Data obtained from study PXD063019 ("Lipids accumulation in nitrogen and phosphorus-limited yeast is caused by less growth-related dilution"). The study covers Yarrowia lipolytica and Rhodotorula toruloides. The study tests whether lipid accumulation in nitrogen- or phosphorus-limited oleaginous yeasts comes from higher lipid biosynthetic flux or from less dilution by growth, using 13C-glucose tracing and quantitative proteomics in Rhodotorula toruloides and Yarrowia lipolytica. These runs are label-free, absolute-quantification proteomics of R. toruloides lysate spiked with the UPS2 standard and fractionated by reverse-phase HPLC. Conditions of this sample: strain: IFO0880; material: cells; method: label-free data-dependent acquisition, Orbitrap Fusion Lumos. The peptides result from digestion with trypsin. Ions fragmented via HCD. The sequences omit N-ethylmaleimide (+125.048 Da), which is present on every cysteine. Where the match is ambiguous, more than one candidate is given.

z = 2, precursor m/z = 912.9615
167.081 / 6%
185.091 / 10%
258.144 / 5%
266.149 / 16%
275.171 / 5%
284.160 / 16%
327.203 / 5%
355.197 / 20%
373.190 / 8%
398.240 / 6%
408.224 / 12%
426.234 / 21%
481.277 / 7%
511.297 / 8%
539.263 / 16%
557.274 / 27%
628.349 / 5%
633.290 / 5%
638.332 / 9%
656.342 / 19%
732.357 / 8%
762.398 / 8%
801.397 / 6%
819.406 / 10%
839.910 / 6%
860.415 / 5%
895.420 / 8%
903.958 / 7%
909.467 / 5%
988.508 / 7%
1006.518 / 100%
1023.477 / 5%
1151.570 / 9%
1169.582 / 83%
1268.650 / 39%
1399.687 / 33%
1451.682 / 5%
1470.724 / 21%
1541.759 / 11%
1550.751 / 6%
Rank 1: PSVAAMVYPFGGHHVQK
ID confidence: very strong
Close rivals: n/a
Formula: C84H125N23O21S | Precursor mass error: -3.1 ppm | Intensity explained: 92% | Measured neutral mass: 1823.908 Da | Cleavage: one end was not made by the enzyme | Residues whose order the peaks leave open: P1-S2, G11-H13
Labelled peaks:
167.081 / 6% b2-H2O
185.091 / 10% b2
258.144 / 5% y2-NH3
266.149 / 16% b3-H2O
275.171 / 5% y2
284.160 / 16% b3
327.203 / 5% a4
355.197 / 20% b4
373.190 / 8% int. VAAM
398.240 / 6% a5
408.224 / 12% b5-H2O
426.234 / 21% b5
481.277 / 7% none
511.297 / 8% y4
539.263 / 16% b6-H2O
557.274 / 27% b6
628.349 / 5% a7
633.290 / 5% int. PFGGHH
638.332 / 9% b7-H2O
656.342 / 19% b7
732.357 / 8% none
762.398 / 8% y7
801.397 / 6% b8-H2O
819.406 / 10% b8
839.910 / 6% b16++
860.415 / 5% none
895.420 / 8% none
903.958 / 7% prec-H2O++
909.467 / 5% y8
988.508 / 7% none
1006.518 / 100% y9
1023.477 / 5% none
1151.570 / 9% none
1169.582 / 83% y10
1268.650 / 39% y11
1399.687 / 33% y12
1451.682 / 5% b14
1470.724 / 21% y13
1541.759 / 11% y14
1550.751 / 6% b15